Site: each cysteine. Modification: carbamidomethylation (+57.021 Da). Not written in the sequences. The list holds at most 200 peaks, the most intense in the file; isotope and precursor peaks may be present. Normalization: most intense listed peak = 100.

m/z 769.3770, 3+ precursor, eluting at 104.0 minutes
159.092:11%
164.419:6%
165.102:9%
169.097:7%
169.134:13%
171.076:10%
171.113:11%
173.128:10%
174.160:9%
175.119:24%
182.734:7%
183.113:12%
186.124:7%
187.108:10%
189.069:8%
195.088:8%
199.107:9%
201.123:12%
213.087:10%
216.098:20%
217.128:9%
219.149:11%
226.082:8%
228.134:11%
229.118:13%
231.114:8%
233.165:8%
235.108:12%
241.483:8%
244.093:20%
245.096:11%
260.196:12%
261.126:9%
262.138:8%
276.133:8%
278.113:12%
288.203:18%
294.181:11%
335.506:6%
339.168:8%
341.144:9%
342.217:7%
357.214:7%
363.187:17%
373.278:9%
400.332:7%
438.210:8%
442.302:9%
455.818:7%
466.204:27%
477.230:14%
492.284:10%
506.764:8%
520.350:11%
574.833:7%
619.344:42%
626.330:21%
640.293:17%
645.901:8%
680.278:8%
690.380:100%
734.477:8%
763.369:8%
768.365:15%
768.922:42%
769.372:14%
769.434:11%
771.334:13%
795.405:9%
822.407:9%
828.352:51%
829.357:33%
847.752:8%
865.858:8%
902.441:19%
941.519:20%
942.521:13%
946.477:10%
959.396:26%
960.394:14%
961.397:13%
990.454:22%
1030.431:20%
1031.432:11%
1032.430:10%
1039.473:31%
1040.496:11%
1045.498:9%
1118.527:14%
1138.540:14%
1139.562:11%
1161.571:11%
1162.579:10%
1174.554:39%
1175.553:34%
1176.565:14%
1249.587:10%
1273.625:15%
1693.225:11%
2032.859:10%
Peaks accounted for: y2 +IK (260.196), y3 +I (373.278), y4 +F (520.350), y6 +CD (795.405), y8 +ED (1039.473), y9 +V (1138.540), b2 +HG (195.088), b5 +DGV (466.204), b8 +KDI (822.407), y10-NH3 (1249.587), a5 (438.210), prec-H2O 3+ (763.369), prec 3+ (769.372)
Best candidate: HGDGVKDIAFQVEDCDFIIK (fairly confident, 90%)
Formula: C102H156N26O33S
Monoisotopic mass: 2305.1049 Da
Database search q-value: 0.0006
From protein: 4-hydroxyphenylpyruvate dioxygenase (hpda, A0A8C4GVK9)
Taxon: Dicentrarchus labrax
Residues the ladder does not order: H1-G2, D3-V5, K6-I8, A9-Q11, E13-D14, C15-D16, I19-K20

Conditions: Sample origin: Dicentrarchus labrax. Conditions of this sample: material: liver; time: 85 days of feeding. Digest: trypsin. The mass spectrometer was Q Exactive.